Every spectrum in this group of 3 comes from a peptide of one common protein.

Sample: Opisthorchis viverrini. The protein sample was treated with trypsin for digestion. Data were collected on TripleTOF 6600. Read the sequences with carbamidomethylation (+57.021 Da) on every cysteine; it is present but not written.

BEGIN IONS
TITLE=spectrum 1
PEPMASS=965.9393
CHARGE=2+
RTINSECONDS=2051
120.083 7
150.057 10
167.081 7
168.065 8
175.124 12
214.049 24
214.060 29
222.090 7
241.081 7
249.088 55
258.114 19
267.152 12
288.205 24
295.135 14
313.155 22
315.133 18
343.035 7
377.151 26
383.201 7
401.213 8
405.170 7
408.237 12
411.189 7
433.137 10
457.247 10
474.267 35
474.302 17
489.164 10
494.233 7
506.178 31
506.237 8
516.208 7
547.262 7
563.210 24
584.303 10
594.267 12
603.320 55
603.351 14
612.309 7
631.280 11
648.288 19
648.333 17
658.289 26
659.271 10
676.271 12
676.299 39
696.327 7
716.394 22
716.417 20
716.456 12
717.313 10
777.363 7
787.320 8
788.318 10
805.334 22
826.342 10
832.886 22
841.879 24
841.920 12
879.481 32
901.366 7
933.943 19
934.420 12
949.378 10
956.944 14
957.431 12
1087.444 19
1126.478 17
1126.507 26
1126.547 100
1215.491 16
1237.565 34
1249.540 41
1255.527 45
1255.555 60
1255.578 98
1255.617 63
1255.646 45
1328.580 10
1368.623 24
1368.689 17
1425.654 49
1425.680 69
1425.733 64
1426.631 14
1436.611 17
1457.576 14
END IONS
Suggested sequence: TM[Oxidation]QEGIECSYLEWLR (0.99)
Labelled peaks: 288.205 -> y2 | 603.320 -> y4 | 716.417 -> y5 | 879.481 -> y6 | 1126.547 -> y8 | 1255.578 -> y9 | 1425.680 -> y11 | 841.879 -> y13²⁺ | 249.088 -> b2 | 377.151 -> b3 | 563.210 -> b5 | 676.299 -> b6 | 805.334 -> b7 | 1457.576 -> b12 | 457.247 -> y3-NH3 | 1237.565 -> y9-H2O | 832.886 -> y13-H2O²⁺ | 489.164 -> b4-NH3 | 658.289 -> b6-H2O | 659.271 -> b6-NH3 | 787.320 -> b7-H2O | 788.318 -> b7-NH3 | 901.366 -> b8-CH4SO | 933.943 -> precursor-CH4SO²⁺ | 956.944 -> precursor-H2O²⁺ | 957.431 -> precursor-NH3²⁺

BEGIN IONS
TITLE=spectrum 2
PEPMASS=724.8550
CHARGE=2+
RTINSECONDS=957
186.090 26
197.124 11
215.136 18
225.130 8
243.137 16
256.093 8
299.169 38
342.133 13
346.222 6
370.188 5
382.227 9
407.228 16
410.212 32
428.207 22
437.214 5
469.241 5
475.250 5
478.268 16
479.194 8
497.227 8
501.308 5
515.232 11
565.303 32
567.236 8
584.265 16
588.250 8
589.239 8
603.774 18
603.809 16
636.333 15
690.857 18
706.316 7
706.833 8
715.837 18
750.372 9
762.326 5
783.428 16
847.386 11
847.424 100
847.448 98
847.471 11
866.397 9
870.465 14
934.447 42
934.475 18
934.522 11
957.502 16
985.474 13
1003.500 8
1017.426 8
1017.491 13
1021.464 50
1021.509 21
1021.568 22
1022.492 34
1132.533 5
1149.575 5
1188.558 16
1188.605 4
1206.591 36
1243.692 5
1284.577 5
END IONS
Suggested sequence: ELGQSSPNASAM[Oxidation]IK (0.99)
Labelled peaks: 407.228 -> y3 | 478.268 -> y4 | 565.303 -> y5 | 636.333 -> y6 | 750.372 -> y7 | 847.424 -> y8 | 934.475 -> y9 | 1021.509 -> y10 | 1149.575 -> y11 | 1206.591 -> y12 | 243.137 -> b2 | 428.207 -> b4 | 870.465 -> y9-CH4SO | 957.502 -> y10-CH4SO | 1003.500 -> y10-H2O | 1132.533 -> y11-NH3 | 1188.558 -> y12-H2O | 497.227 -> b5-H2O | 584.265 -> b6-H2O | 866.397 -> b9-H2O | 1284.577 -> b13-H2O | 215.136 -> a2 | 715.837 -> precursor-H2O²⁺ | 299.169 -> LGQ internal

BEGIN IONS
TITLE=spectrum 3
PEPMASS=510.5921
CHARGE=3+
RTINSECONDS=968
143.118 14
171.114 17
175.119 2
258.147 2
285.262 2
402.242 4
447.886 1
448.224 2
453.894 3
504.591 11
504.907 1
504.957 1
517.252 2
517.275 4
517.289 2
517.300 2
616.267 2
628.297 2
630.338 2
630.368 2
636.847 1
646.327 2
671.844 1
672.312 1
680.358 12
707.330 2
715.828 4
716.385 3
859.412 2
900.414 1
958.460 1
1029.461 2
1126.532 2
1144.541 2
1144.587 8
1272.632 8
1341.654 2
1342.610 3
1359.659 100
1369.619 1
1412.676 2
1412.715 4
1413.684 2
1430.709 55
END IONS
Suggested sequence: VASQERDNLDNLR (0.99)
Labelled peaks: 175.119 -> y1 | 402.242 -> y3 | 517.275 -> y4 | 630.368 -> y5 | 859.412 -> y7 | 1144.587 -> y9 | 1272.632 -> y10 | 1359.659 -> y11 | 453.894 -> y11³⁺ | 1430.709 -> y12 | 171.114 -> b2 | 258.147 -> b3 | 900.414 -> b8 | 628.297 -> y10-NH3²⁺ | 1341.654 -> y11-H2O | 1342.610 -> y11-NH3 | 1412.676 -> y12-H2O | 1413.684 -> y12-NH3 | 707.330 -> y12-NH3²⁺ | 143.118 -> a2 | 504.591 -> precursor-H2O³⁺

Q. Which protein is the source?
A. BAR domain-containing protein (T265_09265, A0A075A5N2).

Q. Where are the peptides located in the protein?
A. ELGQSSPNASAMIK (56-69), TMQEGIECSYLEWLR (83-97), VASQERDNLDNLR (106-118).

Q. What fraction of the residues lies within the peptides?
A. Coverage: 42 of 173 residues, 24%.